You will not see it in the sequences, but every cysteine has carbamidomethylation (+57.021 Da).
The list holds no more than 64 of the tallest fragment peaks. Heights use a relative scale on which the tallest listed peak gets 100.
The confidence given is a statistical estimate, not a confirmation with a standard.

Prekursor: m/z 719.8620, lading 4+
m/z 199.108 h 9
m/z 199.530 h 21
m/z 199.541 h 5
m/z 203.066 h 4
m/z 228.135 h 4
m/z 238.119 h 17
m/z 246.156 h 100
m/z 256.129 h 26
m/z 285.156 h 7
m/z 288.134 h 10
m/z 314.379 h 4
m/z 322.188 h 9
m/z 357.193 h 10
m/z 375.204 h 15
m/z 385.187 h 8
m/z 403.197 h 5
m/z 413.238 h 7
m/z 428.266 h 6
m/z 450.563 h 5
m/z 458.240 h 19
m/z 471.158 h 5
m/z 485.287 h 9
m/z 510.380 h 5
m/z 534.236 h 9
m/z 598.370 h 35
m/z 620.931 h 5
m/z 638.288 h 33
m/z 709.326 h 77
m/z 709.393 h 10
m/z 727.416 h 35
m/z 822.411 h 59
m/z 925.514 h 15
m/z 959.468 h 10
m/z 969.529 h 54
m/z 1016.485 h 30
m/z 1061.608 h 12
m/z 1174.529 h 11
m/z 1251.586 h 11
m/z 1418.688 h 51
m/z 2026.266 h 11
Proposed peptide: KWIGIEPTPGTFMPASFGHLAGGYDAR
P(correct): 0.90
Runners-up: none in contention
PTMs: none | Formula: C133H194N34O36S | Intensity explained: 71% | From protein: Thimet oligopeptidase (M03 family) (G4LW91) | Residues: 581-607 | Order not shown by the fragments: K1-I3, P7-T8, P9-M13, P14-F17, G22-D25, A26-R27
Peak assignments:
m/z 199.108 h 9 ion int(PT)
m/z 199.530 h 21 ion n/a
m/z 199.541 h 5 ion n/a
m/z 203.066 h 4 ion n/a
m/z 228.135 h 4 ion n/a
m/z 238.119 h 17 ion int(TPG-18)
m/z 246.156 h 100 ion y_2
m/z 256.129 h 26 ion int(TPG)
m/z 285.156 h 7 ion n/a
m/z 288.134 h 10 ion n/a
m/z 314.379 h 4 ion n/a
m/z 322.188 h 9 ion int(HLA)
m/z 357.193 h 10 ion int(WIG)
m/z 375.204 h 15 ion n/a
m/z 385.187 h 8 ion n/a
m/z 403.197 h 5 ion y_8-17^2+
m/z 413.238 h 7 ion int(IGIE)
m/z 428.266 h 6 ion b_3
m/z 450.563 h 5 ion n/a
m/z 458.240 h 19 ion n/a
m/z 471.158 h 5 ion n/a
m/z 485.287 h 9 ion b_4
m/z 510.380 h 5 ion n/a
m/z 534.236 h 9 ion int(PGTFM)
m/z 598.370 h 35 ion b_5
m/z 620.931 h 5 ion n/a
m/z 638.288 h 33 ion y_6
m/z 709.326 h 77 ion y_7
m/z 709.393 h 10 ion n/a
m/z 727.416 h 35 ion b_6
m/z 822.411 h 59 ion y_8
m/z 925.514 h 15 ion b_8
m/z 959.468 h 10 ion y_9
m/z 969.529 h 54 ion n/a
m/z 1016.485 h 30 ion y_10
m/z 1061.608 h 12 ion n/a
m/z 1174.529 h 11 ion n/a
m/z 1251.586 h 11 ion n/a
m/z 1418.688 h 51 ion y_14
m/z 2026.266 h 11 ion n/a

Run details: Source species: Schistosoma mansoni. Sample details: material: esophageal fragment; time: adult, 45 days after mouse infection. The sample was digested using trypsin.